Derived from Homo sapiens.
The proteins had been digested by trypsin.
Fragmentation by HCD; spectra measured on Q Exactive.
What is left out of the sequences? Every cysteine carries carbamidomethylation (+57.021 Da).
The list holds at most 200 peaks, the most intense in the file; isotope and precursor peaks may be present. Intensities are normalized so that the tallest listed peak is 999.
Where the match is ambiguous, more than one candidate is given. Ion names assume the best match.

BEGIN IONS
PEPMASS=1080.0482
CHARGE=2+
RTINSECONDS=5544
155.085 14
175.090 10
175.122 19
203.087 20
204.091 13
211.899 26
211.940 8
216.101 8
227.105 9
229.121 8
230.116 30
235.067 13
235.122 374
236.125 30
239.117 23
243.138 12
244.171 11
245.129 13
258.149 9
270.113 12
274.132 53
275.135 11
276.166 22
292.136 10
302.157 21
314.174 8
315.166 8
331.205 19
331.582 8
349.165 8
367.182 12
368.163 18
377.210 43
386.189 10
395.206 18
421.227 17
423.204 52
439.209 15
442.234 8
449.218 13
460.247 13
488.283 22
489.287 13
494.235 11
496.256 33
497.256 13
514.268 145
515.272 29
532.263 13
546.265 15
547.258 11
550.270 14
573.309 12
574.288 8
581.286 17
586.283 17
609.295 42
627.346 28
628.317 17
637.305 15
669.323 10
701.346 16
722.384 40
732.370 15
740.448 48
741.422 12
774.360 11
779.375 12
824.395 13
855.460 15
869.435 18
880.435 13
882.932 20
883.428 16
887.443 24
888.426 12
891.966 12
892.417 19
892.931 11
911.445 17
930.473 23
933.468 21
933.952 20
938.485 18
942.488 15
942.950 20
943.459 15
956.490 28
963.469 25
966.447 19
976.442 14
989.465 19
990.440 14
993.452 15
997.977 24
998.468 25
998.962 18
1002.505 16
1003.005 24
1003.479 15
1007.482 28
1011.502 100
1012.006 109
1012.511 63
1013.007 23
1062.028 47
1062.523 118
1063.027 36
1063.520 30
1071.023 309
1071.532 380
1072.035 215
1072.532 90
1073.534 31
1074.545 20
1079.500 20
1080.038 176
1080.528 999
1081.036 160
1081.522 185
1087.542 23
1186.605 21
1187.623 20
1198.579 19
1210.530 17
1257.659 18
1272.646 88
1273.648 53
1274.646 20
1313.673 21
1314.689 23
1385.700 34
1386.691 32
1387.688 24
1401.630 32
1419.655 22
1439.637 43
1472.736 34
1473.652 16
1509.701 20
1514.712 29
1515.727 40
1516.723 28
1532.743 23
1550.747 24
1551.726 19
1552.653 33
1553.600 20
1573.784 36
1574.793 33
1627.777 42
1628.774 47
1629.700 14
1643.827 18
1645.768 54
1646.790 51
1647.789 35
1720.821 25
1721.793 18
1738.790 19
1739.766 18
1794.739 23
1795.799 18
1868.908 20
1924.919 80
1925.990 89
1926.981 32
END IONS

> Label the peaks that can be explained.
[(377.210, "y3 +TEK"), (514.268, "y4 +H"), (627.346, "y5 +I"), (855.460, "y7 +DL"), (956.490, "y8 +T"), (1087.542, "y9 +M"), (1272.646, "y11 +GQ"), (1385.700, "y12 +I"), (1472.736, "y13 +S"), (1573.784, "y14 +T"), (1924.919, "y17 +GFF"), (1011.502, "y18^2+ +P"), (235.122, "b2 +HP"), (292.136, "b3 +G"), (439.209, "b4 +F"), (586.283, "b5 +F"), (774.360, "b7 +TS"), (887.443, "b8 +I"), (1419.655, "b13"), (1532.743, "b14 +L"), (258.149, "y2-H2O"), (496.256, "y4-H2O"), (938.485, "y8-H2O"), (1198.579, "y10-NH3"), (1002.505, "y18-H2O^2+"), (1003.005, "y18-NH3^2+"), (274.132, "b3-H2O"), (669.323, "b6-H2O"), (869.435, "b8-H2O"), (1401.630, "b13-H2O"), (1514.712, "b14-H2O"), (1627.777, "b15-H2O"), (1628.774, "b15-NH3"), (882.932, "b16-H2O^2+"), (933.468, "b17-H2O^2+"), (933.952, "b17-NH3^2+"), (997.977, "b18-H2O^2+"), (1071.023, "p-H2O^2+"), (1080.038, "p^2+"), (449.218, "int(PGFF)"), (550.270, "int(PGFFT)"), (236.125, "b2 M+1"), (275.135, "b3-H2O M+1"), (497.256, "y4-H2O M+1"), (515.272, "y4 M+1"), (883.428, "b16-H2O^2+ M+1"), (1012.006, "y18^2+ M+1"), (1012.511, "y18^2+ M+2"), (1013.007, "y18^2+ M+3"), (1071.532, "p-H2O^2+ M+1"), (1072.035, "p-H2O^2+ M+2"), (1072.532, "p-H2O^2+ M+3"), (1273.648, "y11 M+1"), (1274.646, "y11 M+2"), (1515.727, "b14-H2O M+1"), (1516.723, "b14-H2O M+2"), (1574.793, "y14 M+1")]

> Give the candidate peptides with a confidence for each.
HPGFFTSIGQMTDLIHTEK (0.99)

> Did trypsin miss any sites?
There are none.

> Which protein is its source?
Prolyl 4-hydroxylase subunit alpha-1 (P4HA1, P13674), residues 18 to 36.

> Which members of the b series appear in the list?
b2, b3, b4, b5, b7, b8, b13 and b14.

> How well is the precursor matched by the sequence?
By calculation the m/z is 1080.0331, which means an error of +13.9 ppm.